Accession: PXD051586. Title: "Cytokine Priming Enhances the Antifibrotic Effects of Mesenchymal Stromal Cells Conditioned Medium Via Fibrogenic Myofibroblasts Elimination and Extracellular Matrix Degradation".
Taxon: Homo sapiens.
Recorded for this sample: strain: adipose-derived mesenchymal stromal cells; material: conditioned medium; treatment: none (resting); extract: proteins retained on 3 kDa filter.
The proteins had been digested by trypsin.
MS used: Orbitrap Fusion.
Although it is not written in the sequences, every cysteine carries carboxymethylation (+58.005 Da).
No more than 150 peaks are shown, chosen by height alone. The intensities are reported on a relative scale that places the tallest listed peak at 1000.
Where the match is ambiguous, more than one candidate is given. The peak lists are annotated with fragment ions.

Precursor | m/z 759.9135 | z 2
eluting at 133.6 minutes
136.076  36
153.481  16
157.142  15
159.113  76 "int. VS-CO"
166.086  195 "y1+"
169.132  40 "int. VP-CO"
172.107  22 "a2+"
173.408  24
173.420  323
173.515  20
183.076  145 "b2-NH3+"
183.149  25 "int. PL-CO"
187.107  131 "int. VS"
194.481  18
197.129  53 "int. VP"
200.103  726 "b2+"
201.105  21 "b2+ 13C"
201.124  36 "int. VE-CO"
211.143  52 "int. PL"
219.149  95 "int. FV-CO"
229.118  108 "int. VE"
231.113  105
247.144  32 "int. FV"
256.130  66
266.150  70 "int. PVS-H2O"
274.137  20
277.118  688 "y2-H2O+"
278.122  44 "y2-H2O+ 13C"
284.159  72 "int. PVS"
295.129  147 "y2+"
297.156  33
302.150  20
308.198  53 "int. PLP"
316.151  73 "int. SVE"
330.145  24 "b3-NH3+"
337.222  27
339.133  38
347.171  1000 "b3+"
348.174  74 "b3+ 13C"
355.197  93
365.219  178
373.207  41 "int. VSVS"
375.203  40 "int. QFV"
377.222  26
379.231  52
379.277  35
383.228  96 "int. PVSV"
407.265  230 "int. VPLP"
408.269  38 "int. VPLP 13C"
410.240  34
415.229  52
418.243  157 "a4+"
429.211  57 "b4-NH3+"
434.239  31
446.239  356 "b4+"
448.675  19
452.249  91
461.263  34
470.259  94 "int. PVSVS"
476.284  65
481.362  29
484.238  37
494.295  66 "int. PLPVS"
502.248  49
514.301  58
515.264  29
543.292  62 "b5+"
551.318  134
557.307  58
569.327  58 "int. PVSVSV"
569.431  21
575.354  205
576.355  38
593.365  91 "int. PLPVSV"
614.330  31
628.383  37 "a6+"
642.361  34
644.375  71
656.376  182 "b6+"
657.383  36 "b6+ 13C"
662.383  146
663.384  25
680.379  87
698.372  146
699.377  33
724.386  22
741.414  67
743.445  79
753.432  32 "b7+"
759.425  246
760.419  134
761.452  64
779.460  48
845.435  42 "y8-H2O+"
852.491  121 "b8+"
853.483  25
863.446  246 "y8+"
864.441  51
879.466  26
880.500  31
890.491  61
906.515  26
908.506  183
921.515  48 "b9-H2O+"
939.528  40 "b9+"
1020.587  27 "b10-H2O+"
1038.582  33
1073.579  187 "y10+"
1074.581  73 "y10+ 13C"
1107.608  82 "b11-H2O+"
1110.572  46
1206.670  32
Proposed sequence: AQFVPLPVSVSVEF
How sure: 99%
Monoisotopic mass: 1517.8130 Da; Precursor mass error: -0.4 ppm; Share of listed intensity explained: 63%; Bonds covered: 10 of 13; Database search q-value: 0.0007; Protein: Alpha-2-HS-glycoprotein (AHSG, P12763); Position in protein: 188-201; Protein's organism: Bos taurus; Observed mass: 1517.812 Da; Order not shown by the fragments: A1-Q2, V10-V12